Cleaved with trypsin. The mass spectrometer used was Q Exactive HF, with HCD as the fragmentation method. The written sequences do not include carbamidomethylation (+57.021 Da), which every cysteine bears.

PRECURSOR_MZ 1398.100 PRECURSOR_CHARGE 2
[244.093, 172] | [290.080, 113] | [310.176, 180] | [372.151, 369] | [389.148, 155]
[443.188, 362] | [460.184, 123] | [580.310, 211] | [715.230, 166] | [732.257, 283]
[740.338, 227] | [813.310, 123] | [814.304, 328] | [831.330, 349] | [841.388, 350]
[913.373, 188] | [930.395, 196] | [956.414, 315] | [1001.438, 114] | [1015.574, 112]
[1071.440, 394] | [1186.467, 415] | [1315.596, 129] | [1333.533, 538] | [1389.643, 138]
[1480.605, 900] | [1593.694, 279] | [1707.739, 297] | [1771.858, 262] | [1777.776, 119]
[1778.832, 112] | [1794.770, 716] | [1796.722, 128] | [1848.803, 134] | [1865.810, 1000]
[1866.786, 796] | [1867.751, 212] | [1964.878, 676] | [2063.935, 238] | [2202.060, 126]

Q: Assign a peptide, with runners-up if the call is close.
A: NEQACEVVASNIFFDDDTCGNVYK (very strong, 99%)

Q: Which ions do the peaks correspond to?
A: 244.093 = b2+ | 290.080 = internal-CE | 310.176 = y2+ | 372.151 = b3+ | 389.148 = internal-CEV | 443.188 = b4+ | 460.184 = internal-ACEV | 580.310 = y5+ | 715.230 = b6-NH3+ | 732.257 = b6+ | 740.338 = y6+ | 814.304 = b7-NH3+ | 831.330 = b7+ | 841.388 = y7+ | 913.373 = b8-NH3+ | 930.395 = b8+ | 956.414 = y8+ | 1001.438 = b9+ | 1071.440 = y9+ | 1186.467 = y10+ | 1315.596 = b12+ | 1333.533 = y11+ | 1480.605 = y12+ | 1593.694 = y13+ | 1707.739 = y14+ | 1794.770 = y15+ | 1865.810 = y16+ | 1964.878 = y17+ | 2063.935 = y18+

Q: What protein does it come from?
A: Galectin (A0A5H2QI57, Pocillopora damicornis), residues 227 to 250 (not unique: other genes encoding it, 1).

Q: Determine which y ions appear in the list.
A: y2, y5, y6, y7, y8, y9, y10, y11, y12, y13, y14, y15, y16, y17 and y18.

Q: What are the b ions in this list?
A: b2, b3, b4, b6, b7, b8, b9 and b12.

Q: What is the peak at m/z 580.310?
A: m/z 580.310 is labelled y5+, which refers to the last 5 residues (GNVYK), charge 1+.